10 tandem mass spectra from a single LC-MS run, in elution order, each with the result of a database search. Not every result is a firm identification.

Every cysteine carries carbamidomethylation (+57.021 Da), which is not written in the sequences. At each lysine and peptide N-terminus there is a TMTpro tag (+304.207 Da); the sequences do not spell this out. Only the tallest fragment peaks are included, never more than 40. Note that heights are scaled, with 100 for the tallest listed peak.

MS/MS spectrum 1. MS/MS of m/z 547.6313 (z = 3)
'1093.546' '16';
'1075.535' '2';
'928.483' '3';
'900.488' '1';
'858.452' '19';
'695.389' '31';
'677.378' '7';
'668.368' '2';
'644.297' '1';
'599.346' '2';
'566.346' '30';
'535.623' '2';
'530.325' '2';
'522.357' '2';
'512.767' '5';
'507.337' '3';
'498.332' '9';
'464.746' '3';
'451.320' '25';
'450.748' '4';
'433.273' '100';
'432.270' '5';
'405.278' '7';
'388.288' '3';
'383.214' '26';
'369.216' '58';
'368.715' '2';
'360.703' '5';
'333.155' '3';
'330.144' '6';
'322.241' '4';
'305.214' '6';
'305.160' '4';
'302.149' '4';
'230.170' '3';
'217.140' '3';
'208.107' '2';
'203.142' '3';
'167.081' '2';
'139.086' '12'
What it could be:
- QPSS[Dehydrated]PYEDK: likely
- QPS[Dehydrated]SPYEDK: long shot
Measured neutral mass: 1639.872 Da
Fragment annotation under the best match: internal S[Dehydrated]P-CO (139.086); internal S[Dehydrated]P (167.081); intact tag (305.214); internal S[Dehydrated]PY (330.144); a(1) (405.278); b(1) (433.273); y(1) (451.320); y(6)^2 (512.767); b(2) (530.325); y(2) (566.346); b(3)-H2O (599.346); b(4)-H2O (668.368); y(3)-H2O (677.378); y(3) (695.389); y(4) (858.452); b(6)-H2O (928.483); b(7) (1075.535); y(7)-H2O (1093.546)

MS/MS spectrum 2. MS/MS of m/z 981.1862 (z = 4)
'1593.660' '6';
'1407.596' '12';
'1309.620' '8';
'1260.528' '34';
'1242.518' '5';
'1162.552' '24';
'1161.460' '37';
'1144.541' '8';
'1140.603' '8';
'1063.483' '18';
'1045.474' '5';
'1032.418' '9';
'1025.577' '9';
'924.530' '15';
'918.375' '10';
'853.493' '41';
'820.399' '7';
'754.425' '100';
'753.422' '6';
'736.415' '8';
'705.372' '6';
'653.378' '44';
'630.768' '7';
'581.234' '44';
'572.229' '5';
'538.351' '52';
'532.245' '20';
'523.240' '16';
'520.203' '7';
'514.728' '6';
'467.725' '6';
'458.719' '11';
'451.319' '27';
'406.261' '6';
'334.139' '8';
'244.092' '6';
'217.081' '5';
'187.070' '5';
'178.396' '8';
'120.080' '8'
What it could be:
- TTS[Phospho]EDNEVFGEADANQNN[Deamidated]GTSSQDTAVTDSK: toss-up
- TTS[Phospho]EDNEVFGEADAN[Deamidated]QNNGTSSQDTAVTDSK: long shot
- TTS[Phospho]EDNEVFGEADANQN[Deamidated]NGTSSQDTAVTDSK: long shot
Measured neutral mass: 3920.716 Da
Fragment annotation under the best match: imm(F) (120.080); internal GE (187.070); internal DT (217.081); internal NE (244.092); internal FGE (334.139); b(1) (406.261); y(1) (451.319); y(2) (538.351); y(3) (653.378); b(4)-H3PO4 (705.372); y(4)-H2O (736.415); y(4) (754.425); b(5)-H3PO4 (820.399); y(5) (853.493); b(5) (918.375); y(6) (924.530); y(7) (1025.577); b(6) (1032.418); b(7)-H3PO4 (1063.483); y(8) (1140.603); b(7) (1161.460); b(8)-H3PO4 (1162.552); b(8)-H2O (1242.518); b(8) (1260.528); b(9)-H3PO4 (1309.620); b(9) (1407.596); b(11) (1593.660)

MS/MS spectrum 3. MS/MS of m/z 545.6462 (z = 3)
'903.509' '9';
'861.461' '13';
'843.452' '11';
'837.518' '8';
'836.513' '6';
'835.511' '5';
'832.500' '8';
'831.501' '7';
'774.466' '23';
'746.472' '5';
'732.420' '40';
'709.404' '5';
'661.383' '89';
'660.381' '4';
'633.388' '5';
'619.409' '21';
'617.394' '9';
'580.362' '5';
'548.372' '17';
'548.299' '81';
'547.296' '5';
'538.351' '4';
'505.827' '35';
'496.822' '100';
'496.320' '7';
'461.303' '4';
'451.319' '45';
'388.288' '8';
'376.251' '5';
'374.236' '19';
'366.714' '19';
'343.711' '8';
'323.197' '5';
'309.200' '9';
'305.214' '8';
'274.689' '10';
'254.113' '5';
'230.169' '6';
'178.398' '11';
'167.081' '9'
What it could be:
- AGDLLEDS[Dehydrated]PK: very likely
Modifications: dehydration on S8
Measured neutral mass: 1633.917 Da
Order not shown by the fragments: G2-D3
Fragment annotation: internal S[Dehydrated]P (167.081); y(2)^2 (274.689); intact tag (305.214); y(3)^2 (309.200); y(4)^2 (366.714); b(1) (376.251); y(1) (451.319); b(3) (548.299); y(2) (548.372); y(3) (617.394); a(4) (633.388); b(4) (661.383); y(4) (732.420); a(5) (746.472); b(5) (774.466); y(5)-H2O (843.452); y(5) (861.461); b(6) (903.509)

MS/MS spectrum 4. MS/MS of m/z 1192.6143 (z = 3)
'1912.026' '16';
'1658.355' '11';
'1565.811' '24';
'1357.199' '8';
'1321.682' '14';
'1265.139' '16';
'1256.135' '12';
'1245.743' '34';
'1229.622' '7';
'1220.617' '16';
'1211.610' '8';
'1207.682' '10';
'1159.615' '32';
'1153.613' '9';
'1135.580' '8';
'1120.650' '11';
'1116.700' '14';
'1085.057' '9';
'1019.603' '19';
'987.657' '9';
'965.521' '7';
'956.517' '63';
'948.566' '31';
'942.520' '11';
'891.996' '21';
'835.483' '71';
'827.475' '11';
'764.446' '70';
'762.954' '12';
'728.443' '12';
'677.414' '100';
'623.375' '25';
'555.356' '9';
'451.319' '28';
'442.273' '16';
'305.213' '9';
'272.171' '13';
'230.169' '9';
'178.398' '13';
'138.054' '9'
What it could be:
- HIKEEPLS[Phospho]EEEPCTSTAIASPEK picked at isotope +1: near certain
Modifications: phosphorylation on S8
Measured neutral mass: 3574.821 Da (M+1 peak)
Order not shown by the fragments: P6-L7, S8-E11, P12-T14, P21-E22
Fragment annotation: intact tag (305.213); b(1) (442.273); y(1) (451.319); b(2) (555.356); b(5)^2 (623.375); y(3) (677.414); b(7)^2 (728.443); b(8)-H3PO4^2 (762.954); y(4) (764.446); b(9)-H3PO4^2 (827.475); y(5) (835.483); b(10)-H3PO4^2 (891.996); y(6) (948.566); b(11)-H3PO4^2 (956.517); b(3) (987.657); y(7) (1019.603); b(13)-H3PO4^2 (1085.057); b(4) (1116.700); y(8) (1120.650); b(14)-H3PO4^2 (1135.580); p-H3PO4^3 (1159.615); y(9) (1207.682); b(16)-H3PO4^2 (1229.622); b(5) (1245.743); b(17)-H3PO4^2 (1265.139); b(18)-H3PO4^2 (1321.682); b(19)-H3PO4^2 (1357.199); y(12) (1565.811); b(11)-H3PO4 (1912.026)

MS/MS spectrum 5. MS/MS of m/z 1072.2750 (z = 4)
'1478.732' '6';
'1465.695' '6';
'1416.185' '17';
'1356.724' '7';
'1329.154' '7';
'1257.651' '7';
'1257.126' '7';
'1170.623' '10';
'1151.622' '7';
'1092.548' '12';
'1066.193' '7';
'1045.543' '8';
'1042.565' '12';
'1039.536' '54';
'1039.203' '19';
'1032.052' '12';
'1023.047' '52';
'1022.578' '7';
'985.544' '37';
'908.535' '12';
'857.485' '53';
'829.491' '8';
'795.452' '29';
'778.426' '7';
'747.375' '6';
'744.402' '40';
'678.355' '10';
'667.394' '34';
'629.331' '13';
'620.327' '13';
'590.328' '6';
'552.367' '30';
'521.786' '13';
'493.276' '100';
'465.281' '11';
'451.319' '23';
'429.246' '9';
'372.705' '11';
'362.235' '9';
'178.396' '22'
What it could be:
- GMPPGLQGQSVSSGSSEIKS[Phospho]DDEGDENLQDTK picked at isotope +1: likely
- GMPPGLQGQSVSSGSS[Phospho]EIKSDDEGDENLQDTK picked at isotope +1: long shot
- GMPPGLQGQSVSSGS[Phospho]SEIKSDDEGDENLQDTK picked at isotope +1: long shot
Measured neutral mass: 4285.071 Da (M+1 peak)
Fragment annotation under the best match: b(1) (362.235); y(1) (451.319); a(2) (465.281); b(2) (493.276); y(2) (552.367); b(3) (590.328); y(3) (667.394); b(5) (744.402); y(4)-NH3 (778.426); y(4) (795.452); a(6) (829.491); b(6) (857.485); y(5) (908.535); b(7) (985.544); y(6) (1022.578); b(8) (1042.565); y(14)-H3PO4^2 (1092.548); y(7) (1151.622); b(9) (1170.623); y(17)-H3PO4^2 (1257.126); b(10) (1257.651); y(19)-H3PO4^2 (1329.154); b(11) (1356.724); y(21)-H3PO4^2 (1416.185)

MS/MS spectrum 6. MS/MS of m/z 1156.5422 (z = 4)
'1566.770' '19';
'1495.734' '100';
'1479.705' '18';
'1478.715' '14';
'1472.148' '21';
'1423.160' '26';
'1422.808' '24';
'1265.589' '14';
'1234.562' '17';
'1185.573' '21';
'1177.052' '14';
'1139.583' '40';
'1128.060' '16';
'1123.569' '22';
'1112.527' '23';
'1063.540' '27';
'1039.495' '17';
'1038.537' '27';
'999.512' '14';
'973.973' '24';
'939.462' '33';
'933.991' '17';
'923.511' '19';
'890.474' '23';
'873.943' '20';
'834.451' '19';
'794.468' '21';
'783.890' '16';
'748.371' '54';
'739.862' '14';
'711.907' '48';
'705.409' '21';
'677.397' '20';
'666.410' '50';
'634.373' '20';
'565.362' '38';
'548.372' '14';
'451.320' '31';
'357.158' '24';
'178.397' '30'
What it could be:
- ESIAESKS[Phospho]PEMSMQEDCISDIAPMQTDEQTNK picked at isotope +1: very likely
Modifications: phosphorylation on S8
Measured neutral mass: 4622.140 Da (M+1 peak)
Order not shown by the fragments: E1-I3, S6-K7, S8-E10, S12-Q14, C17-D20, P23-Q25
Fragment annotation: internal PMQ (357.158); y(1) (451.320); y(2) (565.362); b(3) (634.373); y(3) (666.410); b(7)^2 (677.397); b(4) (705.409); b(8)-H3PO4^2 (711.907); y(10)-NH3^2 (739.862); y(10)^2 (748.371); y(11)^2 (783.890); y(4) (794.468); b(5) (834.451); b(10)^2 (873.943); b(11)-H3PO4^2 (890.474); y(5) (923.511); b(12)-H3PO4^2 (933.991); b(11)^2 (939.462); b(12)-H2O^2 (973.973); b(13)-H3PO4^2 (999.512); y(6) (1038.537); b(13)-H2O^2 (1039.495); b(14)-H3PO4^2 (1063.540); b(14)^2 (1112.527); b(15)-H3PO4^2 (1128.060); y(7) (1139.583); b(15)^2 (1177.052); b(16)-H3PO4^2 (1185.573); b(16)^2 (1234.562); b(17)-H3PO4^2 (1265.589); b(8)-H3PO4 (1422.808); b(20)-H3PO4^2 (1423.160); b(20)^2 (1472.148); y(10)-NH3 (1478.715); b(21)-H3PO4^2 (1479.705); y(10) (1495.734); y(11) (1566.770)

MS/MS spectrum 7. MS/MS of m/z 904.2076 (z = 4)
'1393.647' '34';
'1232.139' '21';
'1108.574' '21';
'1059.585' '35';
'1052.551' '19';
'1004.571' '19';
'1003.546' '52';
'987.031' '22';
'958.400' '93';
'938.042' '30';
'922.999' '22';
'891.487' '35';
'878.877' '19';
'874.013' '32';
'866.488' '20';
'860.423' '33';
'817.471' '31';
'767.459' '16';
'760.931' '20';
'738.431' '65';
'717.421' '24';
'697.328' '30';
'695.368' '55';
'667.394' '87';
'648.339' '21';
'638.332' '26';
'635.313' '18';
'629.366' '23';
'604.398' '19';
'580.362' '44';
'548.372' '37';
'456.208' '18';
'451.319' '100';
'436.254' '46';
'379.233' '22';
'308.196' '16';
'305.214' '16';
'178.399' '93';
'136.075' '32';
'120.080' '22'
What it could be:
- GFGEPVLPRPPS[Phospho]LIQNECGQGEQASEK picked at isotope +1: near certain
Modifications: phosphorylation on S12
Measured neutral mass: 3612.801 Da (M+1 peak)
Order not shown by the fragments: G1-E4, P5-V6, P8-R9, P10-I14, N16-E17, C18-Q20, G21-E22
Fragment annotation: imm(F) (120.080); intact tag (305.214); y(1) (451.319); y(2) (580.362); b(9)^2 (629.366); y(3) (667.394); b(4) (695.368); y(4) (738.431); b(12)-H3PO4^2 (760.931); b(13)-H3PO4^2 (817.471); y(5) (866.488); b(14)-H3PO4^2 (874.013); b(6) (891.487); b(14)^2 (922.999); b(15)-H3PO4^2 (938.042); b(15)^2 (987.031); b(7) (1004.571); y(7) (1052.551); b(17)-H3PO4^2 (1059.585); b(17)^2 (1108.574); b(20)-H3PO4^2 (1232.139)

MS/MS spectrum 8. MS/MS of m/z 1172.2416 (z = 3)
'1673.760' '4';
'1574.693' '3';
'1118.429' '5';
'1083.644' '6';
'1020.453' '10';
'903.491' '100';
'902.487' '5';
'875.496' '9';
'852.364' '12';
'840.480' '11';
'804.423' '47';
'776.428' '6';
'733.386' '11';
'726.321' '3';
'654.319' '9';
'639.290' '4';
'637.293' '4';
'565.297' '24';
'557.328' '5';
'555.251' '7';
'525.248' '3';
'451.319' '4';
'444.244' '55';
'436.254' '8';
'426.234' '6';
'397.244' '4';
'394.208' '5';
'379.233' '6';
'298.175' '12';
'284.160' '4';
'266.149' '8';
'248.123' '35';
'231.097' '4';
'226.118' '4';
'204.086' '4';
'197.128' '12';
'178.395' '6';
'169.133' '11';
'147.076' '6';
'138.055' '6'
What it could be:
- MEPAAVPPQAMNSGS[Phospho]PAPQSNQVPVSLPVTQ picked at isotope +1: toss-up
- MEPAAVPPQAMNSGSPAPQS[Phospho]NQVPVSLPVTQ picked at isotope +1: long shot
- MEPAAVPPQAMNS[Phospho]GSPAPQSNQVPVSLPVTQ picked at isotope +1: long shot
Measured neutral mass: 3513.703 Da (M+1 peak)
Fragment annotation under the best match: y(1) (147.076); internal VP-CO (169.133); internal VP (197.128); internal PQ (226.118); y(2)-NH3 (231.097); y(2) (248.123); internal PAP (266.149); internal PVS (284.160); internal SLP (298.175); internal PPQA (394.208); internal PVSL (397.244); y(4)-H2O (426.234); b(1) (436.254); y(4) (444.244); internal PPQAM (525.248); internal PQSNQ (555.251); y(5) (557.328); b(2) (565.297); internal PPQAMN (639.290); internal PQSNQV (654.319); b(4) (733.386); a(5) (776.428); b(5) (804.423); y(8) (840.480); a(6) (875.496); b(6) (903.491)

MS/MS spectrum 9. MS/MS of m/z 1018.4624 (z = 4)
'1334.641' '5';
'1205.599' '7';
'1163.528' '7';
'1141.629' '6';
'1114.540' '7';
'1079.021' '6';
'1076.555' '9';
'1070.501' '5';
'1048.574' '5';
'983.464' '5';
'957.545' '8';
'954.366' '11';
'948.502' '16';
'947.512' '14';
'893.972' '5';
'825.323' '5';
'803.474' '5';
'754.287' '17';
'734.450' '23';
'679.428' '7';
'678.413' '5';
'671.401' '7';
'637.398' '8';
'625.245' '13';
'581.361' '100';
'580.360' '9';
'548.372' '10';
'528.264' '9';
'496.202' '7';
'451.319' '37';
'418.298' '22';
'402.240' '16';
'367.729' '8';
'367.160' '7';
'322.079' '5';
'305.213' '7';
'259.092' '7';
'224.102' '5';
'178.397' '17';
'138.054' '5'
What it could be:
- LYPPGDEEEAELADSSGLYHEGS[Phospho]PSPGS[Phospho]PWK picked at isotope +1: toss-up
- LYPPGDEEEAELADS[Phospho]SGLYHEGSPSPGS[Phospho]PWK picked at isotope +1: long shot
- LYPPGDEEEAELADSS[Phospho]GLYHEGSPSPGS[Phospho]PWK picked at isotope +1: long shot
Measured neutral mass: 4069.820 Da (M+1 peak)
Fragment annotation under the best match: internal EE (259.092); intact tag (305.213); internal GS[Phospho]P (322.079); internal PPGD (367.160); y(3)^2 (367.729); y(4)-H3PO4^2 (402.240); b(1) (418.298); y(1) (451.319); internal PPGDE (496.202); y(6)^2 (528.264); b(2) (581.361); internal PPGDEE (625.245); y(2) (637.398); b(3) (678.413); y(3) (734.450); y(4)-H3PO4 (803.474); b(6) (947.512); y(6)-H3PO4 (957.545); b(7) (1076.555); y(8)-H3PO4 (1141.629); b(8) (1205.599); b(9) (1334.641)

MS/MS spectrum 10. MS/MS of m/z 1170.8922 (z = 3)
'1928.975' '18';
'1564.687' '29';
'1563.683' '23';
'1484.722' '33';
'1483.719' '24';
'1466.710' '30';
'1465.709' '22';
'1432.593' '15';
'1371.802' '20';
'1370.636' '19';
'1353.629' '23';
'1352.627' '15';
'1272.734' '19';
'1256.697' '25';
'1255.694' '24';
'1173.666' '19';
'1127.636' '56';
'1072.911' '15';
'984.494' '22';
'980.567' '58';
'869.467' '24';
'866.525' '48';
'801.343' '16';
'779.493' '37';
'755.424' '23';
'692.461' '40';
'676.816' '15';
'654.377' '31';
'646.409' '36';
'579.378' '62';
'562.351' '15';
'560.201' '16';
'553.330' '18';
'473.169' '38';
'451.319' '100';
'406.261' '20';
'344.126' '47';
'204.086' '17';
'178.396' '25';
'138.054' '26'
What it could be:
- TFTTNDS[Phospho]DTTIPMDESLQFNSSLQK picked at isotope +2: toss-up
- TFTTNDS[Phospho]DTTIPMDESLQ[Deamidated]FNSSLQK picked at isotope +1: long shot
- TFTTNDSDT[Phospho]TIPMDESLQFNSSLQK picked at isotope +2: long shot
Measured neutral mass: 3509.655 Da (M+2 peak)
Fragment annotation under the best match: internal PMD (344.126); b(1) (406.261); y(1) (451.319); internal PMDE (473.169); b(2) (553.330); internal PMDES (560.201); y(2)-NH3 (562.351); y(2) (579.378); b(3) (654.377); y(3) (692.461); b(4) (755.424); y(4) (779.493); y(5) (866.525); b(5) (869.467); y(6) (980.567); b(6) (984.494); y(7) (1127.636); y(8) (1255.694); y(8) 13C (1256.697); b(10)-H3PO4 (1370.636); b(11)-H3PO4 (1483.719); b(11)-H3PO4 13C (1484.722); b(11)-H2O (1563.683); b(11)-H2O 13C (1564.687)

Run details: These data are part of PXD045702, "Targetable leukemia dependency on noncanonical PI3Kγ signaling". The biological material was derived from Homo sapiens. The study examines the dependency of acute leukemia cells on noncanonical PI3Kγ signaling, including PAK1 as a substrate, and the effects of the PI3Kγ inhibitor eganelisib. These runs are two injections of one TMTpro-18plex multiplexed phosphopeptide-enriched sample, so the conditions are mixed within each run. Urea lysis, reduction/alkylation, LysC/trypsin digestion, TMTpro-18plex labelling, Fe-NTA phosphopeptide enrichment (mini-phos), StageTip desalting; nanoLC on Accucore C18 column, Orbitrap Fusion Lumos with FAIMSpro, high-resolution MS2. The sample: extract: phosphopeptide enrichment (Fe-NTA). The proteins were cleaved with trypsin. Which instrument and fragmentation? Orbitrap Fusion Lumos and HCD.